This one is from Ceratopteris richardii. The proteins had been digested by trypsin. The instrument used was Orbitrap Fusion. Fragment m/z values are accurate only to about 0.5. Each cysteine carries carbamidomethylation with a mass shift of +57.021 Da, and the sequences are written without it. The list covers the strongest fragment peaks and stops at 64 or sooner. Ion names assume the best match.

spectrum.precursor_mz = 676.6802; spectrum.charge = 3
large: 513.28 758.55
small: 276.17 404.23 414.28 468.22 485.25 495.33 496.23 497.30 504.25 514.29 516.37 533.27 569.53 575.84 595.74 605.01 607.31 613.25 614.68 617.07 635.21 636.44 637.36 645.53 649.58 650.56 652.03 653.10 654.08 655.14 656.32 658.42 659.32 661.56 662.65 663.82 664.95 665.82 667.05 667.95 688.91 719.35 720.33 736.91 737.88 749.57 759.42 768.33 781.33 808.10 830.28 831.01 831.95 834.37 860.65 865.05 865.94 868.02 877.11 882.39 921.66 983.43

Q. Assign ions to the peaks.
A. 607.31 [y5], 758.55 [y13++], 808.10 [y14++ +V], 865.05 [y15++ +N], 921.66 [y16++ +L], 513.28 [b5], 877.11 [b16++], 495.33 [b5-H2O], 496.23 [b5-NH3], 497.30 [b5-NH3 13C], 514.29 [b5 13C]

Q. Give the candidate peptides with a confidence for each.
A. ADLNVPLDDKLNITDDTR [secure]

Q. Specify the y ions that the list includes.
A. y5, y13, y14, y15 and y16.

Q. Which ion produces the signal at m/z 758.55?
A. The ion y13++ gives the peak at m/z 758.55; it corresponds to the last 13 residues (PLDDKLNITDDTR), charge 2+.